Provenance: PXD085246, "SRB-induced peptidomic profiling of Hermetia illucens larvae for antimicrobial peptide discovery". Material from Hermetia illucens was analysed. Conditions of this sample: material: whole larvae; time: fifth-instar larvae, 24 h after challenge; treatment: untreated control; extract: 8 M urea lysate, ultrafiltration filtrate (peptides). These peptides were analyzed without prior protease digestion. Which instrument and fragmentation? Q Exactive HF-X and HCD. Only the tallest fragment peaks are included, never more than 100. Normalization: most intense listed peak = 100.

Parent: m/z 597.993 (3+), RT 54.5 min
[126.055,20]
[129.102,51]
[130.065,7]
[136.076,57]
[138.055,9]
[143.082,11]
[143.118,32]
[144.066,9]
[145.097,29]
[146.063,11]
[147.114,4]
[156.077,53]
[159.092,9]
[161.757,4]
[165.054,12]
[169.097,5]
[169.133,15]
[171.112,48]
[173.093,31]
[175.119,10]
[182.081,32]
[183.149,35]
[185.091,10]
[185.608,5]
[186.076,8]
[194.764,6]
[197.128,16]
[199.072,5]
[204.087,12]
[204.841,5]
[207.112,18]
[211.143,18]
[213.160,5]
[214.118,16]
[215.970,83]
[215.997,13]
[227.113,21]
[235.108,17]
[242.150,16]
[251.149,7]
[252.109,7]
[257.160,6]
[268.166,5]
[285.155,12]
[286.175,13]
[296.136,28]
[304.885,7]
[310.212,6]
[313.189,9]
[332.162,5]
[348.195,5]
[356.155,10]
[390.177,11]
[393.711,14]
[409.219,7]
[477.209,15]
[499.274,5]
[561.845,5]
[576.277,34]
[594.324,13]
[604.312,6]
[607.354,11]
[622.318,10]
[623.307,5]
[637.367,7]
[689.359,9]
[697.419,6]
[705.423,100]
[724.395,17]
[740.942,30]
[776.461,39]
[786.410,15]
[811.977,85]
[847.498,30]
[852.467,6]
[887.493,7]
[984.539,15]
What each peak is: 156.077 is y1, 227.113 is y2, 390.177 is y3, 477.209 is y4, 576.277 is y5, 689.359 is y6, 786.410 is y7, 393.711 is y7^2, 173.093 is b2, 286.175 is b3, 268.166 is b3-H2O, 145.097 is a2, 310.212 is internal-PIV, 136.076 is imm(Y)
Shortlist: {"TAIVKTSFASPIVSYAH": "99%"}
Mods: none
Share of listed intensity explained: 23%
Backbone bonds with an ion: 9 of 16
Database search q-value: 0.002
From protein: Larval cuticle protein A2B (HERILL_LOCUS7063, A0A7R8YSZ1)
Residues: 163-179
Species: Hermetia illucens
Precursor neutral mass: 1790.957 Da
Stretches of unproven order: T1-A2, V4-S10